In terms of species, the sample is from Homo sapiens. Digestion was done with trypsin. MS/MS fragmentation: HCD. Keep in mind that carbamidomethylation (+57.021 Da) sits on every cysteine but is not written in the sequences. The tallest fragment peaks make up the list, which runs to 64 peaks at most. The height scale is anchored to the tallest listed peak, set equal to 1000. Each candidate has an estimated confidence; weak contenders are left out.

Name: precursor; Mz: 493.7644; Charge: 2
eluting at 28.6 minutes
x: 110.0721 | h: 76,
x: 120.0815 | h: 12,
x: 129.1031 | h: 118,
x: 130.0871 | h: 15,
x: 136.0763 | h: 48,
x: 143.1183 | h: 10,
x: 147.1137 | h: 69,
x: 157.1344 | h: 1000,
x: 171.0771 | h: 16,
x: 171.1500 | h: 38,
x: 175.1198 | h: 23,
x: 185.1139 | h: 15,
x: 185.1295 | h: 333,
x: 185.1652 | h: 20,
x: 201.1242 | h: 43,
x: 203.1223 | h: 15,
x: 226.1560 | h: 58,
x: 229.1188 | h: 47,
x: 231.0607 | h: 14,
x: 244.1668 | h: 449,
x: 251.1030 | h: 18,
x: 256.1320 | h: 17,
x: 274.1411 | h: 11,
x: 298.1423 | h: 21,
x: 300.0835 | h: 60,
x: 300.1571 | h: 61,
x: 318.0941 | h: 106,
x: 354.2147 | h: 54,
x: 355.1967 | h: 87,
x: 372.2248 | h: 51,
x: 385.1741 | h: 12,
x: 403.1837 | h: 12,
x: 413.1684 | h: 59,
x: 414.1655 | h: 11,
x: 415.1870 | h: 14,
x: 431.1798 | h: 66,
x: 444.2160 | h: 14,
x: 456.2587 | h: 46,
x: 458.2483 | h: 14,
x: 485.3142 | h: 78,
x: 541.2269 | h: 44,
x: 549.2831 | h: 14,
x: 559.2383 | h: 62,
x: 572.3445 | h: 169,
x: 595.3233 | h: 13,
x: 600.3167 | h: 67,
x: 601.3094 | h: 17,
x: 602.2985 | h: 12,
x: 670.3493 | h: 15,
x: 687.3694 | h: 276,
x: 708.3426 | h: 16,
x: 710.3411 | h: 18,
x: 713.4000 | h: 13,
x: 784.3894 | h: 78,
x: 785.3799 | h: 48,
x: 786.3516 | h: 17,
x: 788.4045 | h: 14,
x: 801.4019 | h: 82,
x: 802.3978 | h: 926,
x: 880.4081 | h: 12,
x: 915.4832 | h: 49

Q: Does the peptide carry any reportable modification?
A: Yep: deamidation on N4.

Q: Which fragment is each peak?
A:
- a2, 157.1344
- y7, 802.3978
- y2, 244.1668
- b2, 185.1295
- y6, 687.3694
- y5, 572.3445
- y1-H2O, 129.1031
- int. DN(+0.98)S, 318.0941
- y3-NH3, 355.1967
- y4, 485.3142
- y7-H2O, 784.3894
- y1, 147.1137
- int. LDN(+0.98)S, 431.1798
- b3, 300.1571
- int. DN(+0.98)S-H2O, 300.0835
- y2-H2O, 226.1560
- y3-H2O, 354.2147
- y3, 372.2248
- y8, 915.4832
- y7-NH3, 785.3799
- int. LD, 229.1188
- int. SL, 201.1242
- y6-NH3, 670.3493
- y1-NH3, 130.0871
- y8++, 458.2483
- b4, 415.1870
- int. DN(+0.98), 231.0607

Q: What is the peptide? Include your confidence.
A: {"ALDN(+0.98)SLQPK": "99%"}

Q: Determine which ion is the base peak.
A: For m/z 157.1344, the assignment is a2: the first 2 residues (AL), charge 1+, minus CO.

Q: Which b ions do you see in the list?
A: b2, b3 and b4.

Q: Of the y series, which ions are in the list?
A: y1, y2, y3, y4, y5, y6, y7 and y8.